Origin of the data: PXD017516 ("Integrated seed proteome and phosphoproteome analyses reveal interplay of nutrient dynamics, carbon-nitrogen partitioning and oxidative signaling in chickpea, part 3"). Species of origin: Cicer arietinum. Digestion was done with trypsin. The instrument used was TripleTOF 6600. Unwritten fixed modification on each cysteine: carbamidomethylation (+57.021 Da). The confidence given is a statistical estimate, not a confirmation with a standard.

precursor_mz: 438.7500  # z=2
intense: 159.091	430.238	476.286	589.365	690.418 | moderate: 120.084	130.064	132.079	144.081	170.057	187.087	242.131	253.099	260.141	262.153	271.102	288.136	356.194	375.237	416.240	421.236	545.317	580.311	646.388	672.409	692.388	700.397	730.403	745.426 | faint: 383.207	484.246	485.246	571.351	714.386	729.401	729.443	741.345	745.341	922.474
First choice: WTLTISR
Reliability: 0.99
Elemental formula: C40H65N11O11 | Mass error: -1.2 ppm | Share of listed intensity explained: 66% | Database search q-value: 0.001 | Protein match: Eukaryotic translation initiation factor isoform 4E (LOC101515432, A0A1S2Y2N2) | Residues: 108-114 | Neutral mass: 875.485 Da | Order not fixed by the main ion series: S6-R7
Explained peaks: imm(W) (159.091), a2 (260.141), y2 (262.153), b2 (288.136), y3 (375.237), b3-H2O (383.207), precursor-NH3++ (430.238), y4 (476.286), y5 (589.365), y6-H2O (672.409), y6 (690.418)